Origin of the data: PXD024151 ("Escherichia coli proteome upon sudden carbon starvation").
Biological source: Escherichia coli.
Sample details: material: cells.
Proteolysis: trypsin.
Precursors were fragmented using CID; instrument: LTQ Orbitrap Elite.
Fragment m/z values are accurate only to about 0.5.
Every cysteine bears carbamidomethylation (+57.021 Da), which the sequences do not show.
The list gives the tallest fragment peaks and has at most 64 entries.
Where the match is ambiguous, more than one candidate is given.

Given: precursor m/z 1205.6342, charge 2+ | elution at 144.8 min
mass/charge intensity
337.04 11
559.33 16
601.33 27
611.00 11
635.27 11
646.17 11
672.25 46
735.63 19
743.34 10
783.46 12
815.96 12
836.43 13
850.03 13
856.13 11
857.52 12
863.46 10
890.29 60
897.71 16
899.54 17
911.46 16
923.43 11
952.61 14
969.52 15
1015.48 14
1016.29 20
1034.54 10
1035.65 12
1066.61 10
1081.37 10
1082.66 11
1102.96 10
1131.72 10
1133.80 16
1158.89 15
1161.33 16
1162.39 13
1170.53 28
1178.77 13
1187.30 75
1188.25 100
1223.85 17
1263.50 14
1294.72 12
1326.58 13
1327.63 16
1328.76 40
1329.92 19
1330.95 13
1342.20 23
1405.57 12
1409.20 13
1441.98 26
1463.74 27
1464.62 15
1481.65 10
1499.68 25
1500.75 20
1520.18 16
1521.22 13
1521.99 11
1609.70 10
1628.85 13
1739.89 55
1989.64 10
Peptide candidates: {"[-17.0265]-QALVEQMQPGSAALIFAAPEVTR": "90%"}
Monoisotopic mass: 2409.2362 Da
Share of listed intensity explained: 36%
Bonds covered: 8 of 22
Protein: Xaa-Pro aminopeptidase (pepP, P15034)
Residues: 14-36
What each peak is: 601.33: y5+; 635.27: b6-NH3+; 672.25: y6+; 743.34: y7+; 783.46: b7+; 890.29: y8+; 911.46: b8+; 1170.53: y11-NH3+; 1187.30: y11+; 1294.72: b13+; 1327.63: y13-H2O+; 1328.76: y13-NH3+; 1329.92: y13-NH3+ M+1; 1481.65: y15-H2O+; 1499.68: y15+; 1500.75: y15+ M+1; 1609.70: y16-H2O+